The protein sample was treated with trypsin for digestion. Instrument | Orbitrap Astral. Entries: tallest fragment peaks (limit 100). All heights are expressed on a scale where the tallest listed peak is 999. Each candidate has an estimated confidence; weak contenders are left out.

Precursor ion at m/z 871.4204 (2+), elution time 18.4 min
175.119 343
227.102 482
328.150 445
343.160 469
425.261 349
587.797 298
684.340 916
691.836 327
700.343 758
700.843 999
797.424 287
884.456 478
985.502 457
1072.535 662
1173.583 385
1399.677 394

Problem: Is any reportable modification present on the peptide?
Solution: Negative.

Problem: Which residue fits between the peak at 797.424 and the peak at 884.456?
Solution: The peaks are 87.032 apart, matching serine (S) with residue mass 87.032.

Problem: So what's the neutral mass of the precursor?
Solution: First m/z − 1.00728, then × 2: 1740.826 Da.

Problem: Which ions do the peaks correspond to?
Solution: 175.119 y1; 425.261 y3; 684.340 y6; 797.424 y7; 884.456 y8; 985.502 y9; 1072.535 y10; 1173.583 y11; 1399.677 y13; 700.343 y13++; 343.160 b4; 227.102 PE internal; 328.150 PET internal; 700.843 y13++ M+1

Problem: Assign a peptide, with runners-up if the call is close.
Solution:
  LGGDPETSTSISGDLHR: high
  LGGDPETSTSLSGDLHR: very low
The I/L forms fit the peaks equally well.

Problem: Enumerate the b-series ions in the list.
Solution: b4.

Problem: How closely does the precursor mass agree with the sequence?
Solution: m/z (calc) = 871.4212; error = -0.9 ppm.